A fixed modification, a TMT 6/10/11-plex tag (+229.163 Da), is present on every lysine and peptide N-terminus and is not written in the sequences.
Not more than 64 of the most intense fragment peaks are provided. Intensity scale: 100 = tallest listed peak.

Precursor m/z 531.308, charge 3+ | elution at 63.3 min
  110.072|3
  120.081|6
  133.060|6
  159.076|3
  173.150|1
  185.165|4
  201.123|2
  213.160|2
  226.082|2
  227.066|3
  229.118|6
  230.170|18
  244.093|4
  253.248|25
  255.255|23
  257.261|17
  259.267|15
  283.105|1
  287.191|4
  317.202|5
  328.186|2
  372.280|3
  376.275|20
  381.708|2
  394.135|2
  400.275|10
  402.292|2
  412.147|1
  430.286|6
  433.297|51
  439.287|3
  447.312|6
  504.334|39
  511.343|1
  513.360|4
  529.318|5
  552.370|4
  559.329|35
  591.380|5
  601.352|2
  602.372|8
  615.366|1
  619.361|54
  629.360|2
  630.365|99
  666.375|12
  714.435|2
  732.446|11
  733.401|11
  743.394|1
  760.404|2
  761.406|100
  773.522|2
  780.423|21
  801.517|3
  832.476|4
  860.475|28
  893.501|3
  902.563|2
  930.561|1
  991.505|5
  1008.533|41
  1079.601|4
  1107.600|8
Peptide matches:
1. SLEAMVIDAGK: 0.99
Modifications: only the fixed ones
Elemental formula: C64[13C]8H124N14[15N]2O21S
Monoisotopic mass: 1590.9057 Da
Matched intensity: 65%
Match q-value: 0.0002
Observed mass: 1590.902 Da
Order not shown by the fragments: none
Peak annotations:
  110.072|3 <?>
  120.081|6 <?>
  133.060|6 <?>
  159.076|3 <?>
  173.150|1 <?>
  185.165|4 <internal VI-CO>
  201.123|2 <internal ID-CO>
  213.160|2 <internal VI>
  226.082|2 <?>
  227.066|3 <?>
  229.118|6 <internal ID>
  230.170|18 <whole tag>
  244.093|4 <internal DAG>
  253.248|25 <?>
  255.255|23 <?>
  257.261|17 <?>
  259.267|15 <?>
  283.105|1 <?>
  287.191|4 <?>
  317.202|5 <b(1)>
  328.186|2 <internal VID>
  372.280|3 <?>
  376.275|20 <y(1)>
  381.708|2 <?>
  394.135|2 <?>
  400.275|10 <?>
  402.292|2 <a(2)>
  412.147|1 <?>
  430.286|6 <b(2)>
  433.297|51 <y(2)>
  439.287|3 <?>
  447.312|6 <?>
  504.334|39 <y(3)>
  511.343|1 <?>
  513.360|4 <?>
  529.318|5 <?>
  552.370|4 <?>
  559.329|35 <b(3)>
  591.380|5 <?>
  601.352|2 <y(4)-H2O>
  602.372|8 <a(4)>
  615.366|1 <?>
  619.361|54 <y(4)>
  629.360|2 <y(10)-H2O^2>
  630.365|99 <b(4)>
  666.375|12 <?>
  714.435|2 <y(5)-H2O>
  732.446|11 <y(5)>
  733.401|11 <?>
  743.394|1 <b(5)-H2O>
  760.404|2 <?>
  761.406|100 <b(5)>
  773.522|2 <?>
  780.423|21 <?>
  801.517|3 <?>
  832.476|4 <a(6)>
  860.475|28 <b(6)>
  893.501|3 <?>
  902.563|2 <?>
  930.561|1 <?>
  991.505|5 <?>
  1008.533|41 <?>
  1079.601|4 <?>
  1107.600|8 <?>

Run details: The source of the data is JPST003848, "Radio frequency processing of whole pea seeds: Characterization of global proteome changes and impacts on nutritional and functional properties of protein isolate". Sample species: Lathyrus oleraceus subsp. oleraceus. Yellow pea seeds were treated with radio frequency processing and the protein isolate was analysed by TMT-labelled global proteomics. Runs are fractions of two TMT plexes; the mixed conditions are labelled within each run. Recorded for this sample: material: seed protein isolate. For digestion, trypsin was used. The instrument in this experiment was Q Exactive.